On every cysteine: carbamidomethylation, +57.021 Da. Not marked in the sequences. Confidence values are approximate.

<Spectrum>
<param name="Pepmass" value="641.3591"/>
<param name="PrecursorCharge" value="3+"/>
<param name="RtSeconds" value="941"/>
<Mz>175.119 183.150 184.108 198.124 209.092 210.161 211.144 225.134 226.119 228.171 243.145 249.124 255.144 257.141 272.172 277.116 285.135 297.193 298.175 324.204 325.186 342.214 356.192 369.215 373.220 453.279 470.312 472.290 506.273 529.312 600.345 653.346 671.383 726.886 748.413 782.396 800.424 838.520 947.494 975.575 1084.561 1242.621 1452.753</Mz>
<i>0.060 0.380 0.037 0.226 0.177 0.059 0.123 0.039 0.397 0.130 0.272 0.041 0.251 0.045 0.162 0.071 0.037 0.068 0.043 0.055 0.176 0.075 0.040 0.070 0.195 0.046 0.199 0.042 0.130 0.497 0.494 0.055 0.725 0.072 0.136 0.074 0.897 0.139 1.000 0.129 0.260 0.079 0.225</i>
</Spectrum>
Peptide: KVNKPLSAHFEAAGVTPR
Est. probability: 99%
Other candidates: none found
Mods: none | Formula: C86H140N26O24 | Calculated mass: 1921.0534 Da | Bonds covered: 14 of 17 | Neutral mass: 1921.055 Da | Order not fixed by the main ion series: K1-V2, P5-L6, S7-A8
Assignments:
* 947.494 = y9
* 800.424 = y8
* 671.383 = y7
* 529.312 = y5
* 600.345 = y6
* 243.145 = internal NK
* 1084.561 = y10
* 255.144 = y2-NH3
* 1452.753 = y14
* 470.312 = b4
* 373.220 = y3
* 325.186 = b3-NH3
* 272.172 = y2
* 838.520 = b8
* 228.171 = b2
* 506.273 = internal PLSAH
* 975.575 = b9
* 211.144 = b2-NH3
* 1242.621 = y12
* 342.214 = b3
* 726.886 = y14++
* 277.116 = internal FE
* 369.215 = internal PLSA
* 175.119 = y1
* 210.161 = b2-H2O
* 653.346 = b12-NH3++
* 324.204 = b3-H2O
* 453.279 = b4-NH3
* 257.141 = internal HF-CO
* 298.175 = internal PLS
* 472.290 = y4
* 249.124 = internal FE-CO
* 356.192 = y3-NH3
* 285.135 = internal HF

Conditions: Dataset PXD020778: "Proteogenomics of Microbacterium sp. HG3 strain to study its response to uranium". Sample species: Microbacterium sp. The sample: strain: HG3. The proteins underwent trypsin digestion. Instrument: Q Exactive HF.